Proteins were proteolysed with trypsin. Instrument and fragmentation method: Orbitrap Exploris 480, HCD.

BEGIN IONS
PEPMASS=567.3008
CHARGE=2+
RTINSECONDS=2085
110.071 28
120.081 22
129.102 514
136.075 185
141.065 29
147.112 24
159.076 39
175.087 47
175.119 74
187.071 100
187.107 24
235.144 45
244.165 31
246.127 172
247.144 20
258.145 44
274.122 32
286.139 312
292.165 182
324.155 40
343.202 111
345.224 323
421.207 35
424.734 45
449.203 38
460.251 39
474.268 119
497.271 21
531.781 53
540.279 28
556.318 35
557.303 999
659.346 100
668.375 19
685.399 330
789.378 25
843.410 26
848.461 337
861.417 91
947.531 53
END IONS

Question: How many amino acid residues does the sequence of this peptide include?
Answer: Its length is 10 residues.

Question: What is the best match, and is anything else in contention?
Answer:
#1 ADVYKPN[Deamidated]LGR, probability 0.99

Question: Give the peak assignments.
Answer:
| m/z | ion |
|---|---|
| 175.119 | y1 |
| 345.224 | y3 |
| 460.251 | y4 |
| 557.303 | y5 |
| 685.399 | y6 |
| 343.202 | y6^2 |
| 848.461 | y7 |
| 424.734 | y7^2 |
| 947.531 | y8 |
| 474.268 | y8^2 |
| 531.781 | y9^2 |
| 187.071 | b2 |
| 286.139 | b3 |
| 449.203 | b4 |
| 789.378 | b7 |
| 540.279 | y5-NH3 |
| 668.375 | y6-NH3 |
| 159.076 | a2 |
| 258.145 | a3 |
| 421.207 | a4 |
| 292.165 | internal YK |
| 136.075 | imm Y |

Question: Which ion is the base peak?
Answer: Ion: y5. m/z: 557.303. Corresponds to the last 5 residues (PNLGR), charge 1+.

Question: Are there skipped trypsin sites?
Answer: No site was missed.